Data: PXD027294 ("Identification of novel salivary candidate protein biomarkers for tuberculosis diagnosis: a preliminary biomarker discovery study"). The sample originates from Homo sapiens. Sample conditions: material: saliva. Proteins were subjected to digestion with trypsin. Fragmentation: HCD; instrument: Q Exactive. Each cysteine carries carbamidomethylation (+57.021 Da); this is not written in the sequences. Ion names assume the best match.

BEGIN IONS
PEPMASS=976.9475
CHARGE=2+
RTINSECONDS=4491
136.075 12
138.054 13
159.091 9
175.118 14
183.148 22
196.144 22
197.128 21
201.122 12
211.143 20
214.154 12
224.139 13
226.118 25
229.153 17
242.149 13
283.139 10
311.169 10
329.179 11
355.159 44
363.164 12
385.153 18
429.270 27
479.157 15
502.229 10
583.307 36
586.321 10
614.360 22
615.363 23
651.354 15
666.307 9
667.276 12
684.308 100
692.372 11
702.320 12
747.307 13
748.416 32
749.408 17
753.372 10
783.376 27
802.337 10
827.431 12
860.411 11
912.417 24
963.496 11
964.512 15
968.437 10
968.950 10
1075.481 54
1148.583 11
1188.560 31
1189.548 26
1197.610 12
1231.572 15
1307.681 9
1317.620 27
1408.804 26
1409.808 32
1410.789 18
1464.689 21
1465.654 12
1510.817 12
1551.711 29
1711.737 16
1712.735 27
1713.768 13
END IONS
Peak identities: 175.118 y1 +R | 684.308 y5 | 783.376 y6 +V | 912.417 y7 +E | 1075.481 y8 +Y | 1188.560 y9 +I | 1551.711 y12 +SFE | 1711.737 y13 +C | 242.149 b2 +QL | 667.276 y5-NH3 | 224.139 b2-H2O | 385.153 b3-NH3 | 747.307 b6-H2O | 214.154 a2 | 968.437 precursor-NH3++ | 136.075 imm. Y | 159.091 imm. W | 1712.735 y13 M+1
Peptide call: QLCSFEIYEVPWEN[-17.0265]R, probability 0.70 or anything else, probability 0.30